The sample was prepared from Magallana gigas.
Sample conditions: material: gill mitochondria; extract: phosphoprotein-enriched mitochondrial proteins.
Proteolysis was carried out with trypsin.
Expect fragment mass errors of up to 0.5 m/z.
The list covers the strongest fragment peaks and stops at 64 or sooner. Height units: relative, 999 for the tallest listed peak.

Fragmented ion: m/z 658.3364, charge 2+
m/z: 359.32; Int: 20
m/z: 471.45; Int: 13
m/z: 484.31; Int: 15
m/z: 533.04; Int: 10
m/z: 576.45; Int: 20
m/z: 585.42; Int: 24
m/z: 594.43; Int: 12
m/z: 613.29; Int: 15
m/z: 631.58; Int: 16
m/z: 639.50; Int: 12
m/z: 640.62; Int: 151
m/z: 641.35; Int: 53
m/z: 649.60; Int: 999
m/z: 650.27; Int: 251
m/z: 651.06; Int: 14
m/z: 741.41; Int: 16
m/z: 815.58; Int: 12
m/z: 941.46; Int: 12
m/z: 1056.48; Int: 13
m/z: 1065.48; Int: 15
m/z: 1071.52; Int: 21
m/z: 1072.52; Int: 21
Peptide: QMDSLKEHLSK (prob. 0.99)
Calculated mass: 1314.6602 Da; Precursor mass error: -1.5 ppm; Intensity explained: 73%; Order not shown by the fragments: Q1-E7, H8-K11
Peak identities: 484.31 y4 | 649.60 prec-H2O²⁺ | 650.27 prec-NH3²⁺